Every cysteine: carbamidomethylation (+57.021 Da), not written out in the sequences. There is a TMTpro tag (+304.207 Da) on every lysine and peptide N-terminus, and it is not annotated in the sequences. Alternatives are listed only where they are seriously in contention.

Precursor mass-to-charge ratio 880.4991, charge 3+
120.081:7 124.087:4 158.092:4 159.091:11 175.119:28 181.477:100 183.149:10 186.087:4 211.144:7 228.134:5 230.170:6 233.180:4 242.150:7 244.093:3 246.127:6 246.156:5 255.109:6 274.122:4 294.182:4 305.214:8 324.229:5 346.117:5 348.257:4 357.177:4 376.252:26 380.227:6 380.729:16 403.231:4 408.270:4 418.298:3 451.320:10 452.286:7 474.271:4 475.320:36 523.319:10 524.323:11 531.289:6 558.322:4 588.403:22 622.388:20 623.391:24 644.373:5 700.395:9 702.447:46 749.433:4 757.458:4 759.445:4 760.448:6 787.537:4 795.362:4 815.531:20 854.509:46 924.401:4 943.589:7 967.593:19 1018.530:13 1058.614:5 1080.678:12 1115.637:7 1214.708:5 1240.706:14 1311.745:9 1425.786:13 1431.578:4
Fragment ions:
* 158.09 = y1-NH3
* 175.12 = y1
* 183.15 = int LP-CO
* 186.09 = int NA
* 211.14 = int LP
* 228.13 = int LN
* 242.15 = int LQ
* 244.09 = int QD
* 246.13 = int CI-CO
* 274.12 = int CI
* 305.21 = intact tag
* 324.23 = int ILP
* 346.12 = int NAC
* 348.26 = a1
* 357.18 = int LQD
* 376.25 = b1
* 403.23 = y3
* 452.29 = int PLLQ
* 475.32 = b2
* 531.29 = y4
* 588.40 = b3
* 644.37 = y5
* 702.45 = b4
* 757.46 = y6
* 787.54 = a5
* 815.53 = b5
* 854.51 = y7
* 943.59 = b6
* 967.59 = y8
* 1058.61 = b7
* 1080.68 = y9
* 1115.64 = b8
* 1214.71 = b9
* 1240.71 = y10
* 1311.75 = y11
* 1425.79 = y12
Likeliest peptide: AVLNLQDGVNACILPLLQIDR
Match probability: 99%
Modified residues: only the fixed ones | Chemical formula: C110[13C]7H200N30[15N]2O34S | Calculated mass: 2638.4801 Da | Matched intensity: 58% | Backbone bonds with an ion: 19 of 20 | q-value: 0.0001 | Source protein: Transient receptor potential cation channel subfamily V member 2 (Trpv2, Q9WTR1) | Location: 119-139 | Residues the ladder does not order: I19-D20

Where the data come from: The study covers Homo sapiens and Mus musculus. Conditions of this sample: run type: fraction series; material: hippocampus; tmt channels: wild type and Crbn knockout mice (4 each); fraction: 7. Enzyme: trypsin. Which instrument and fragmentation? Orbitrap Eclipse and HCD.